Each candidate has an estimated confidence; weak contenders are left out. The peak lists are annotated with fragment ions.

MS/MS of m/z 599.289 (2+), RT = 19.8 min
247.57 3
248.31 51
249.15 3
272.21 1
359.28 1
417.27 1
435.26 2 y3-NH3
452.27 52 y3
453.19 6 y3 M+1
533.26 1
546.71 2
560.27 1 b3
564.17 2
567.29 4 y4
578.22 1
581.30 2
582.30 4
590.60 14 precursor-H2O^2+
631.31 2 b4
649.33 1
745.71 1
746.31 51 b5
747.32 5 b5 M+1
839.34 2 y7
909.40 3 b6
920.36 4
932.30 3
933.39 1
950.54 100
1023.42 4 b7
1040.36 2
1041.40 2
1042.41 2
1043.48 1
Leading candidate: [+229.1629]-ESNADYNR
P(correct): 0.99
Modified residues: a TMT 6/10/11-plex tag on the N-terminus | Elemental formula: C46[13C]4H77N14[15N]O19 | Calculated mass: 1196.5625 Da | Matched intensity: 44% | Backbone bonds with an ion: 6 of 7 | From protein: Sialate O-acetylesterase (Siae, P70665) | Residues: 305-312 | Measured neutral mass: 1196.563 Da | Termini: one end was not made by the enzyme

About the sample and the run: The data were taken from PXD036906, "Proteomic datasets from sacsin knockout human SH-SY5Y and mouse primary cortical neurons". The analysed material came from Mus musculus. For digestion, trypsin was used. The method of fragmentation was CID. MS2 resolution: low (0.5 m/z tolerance).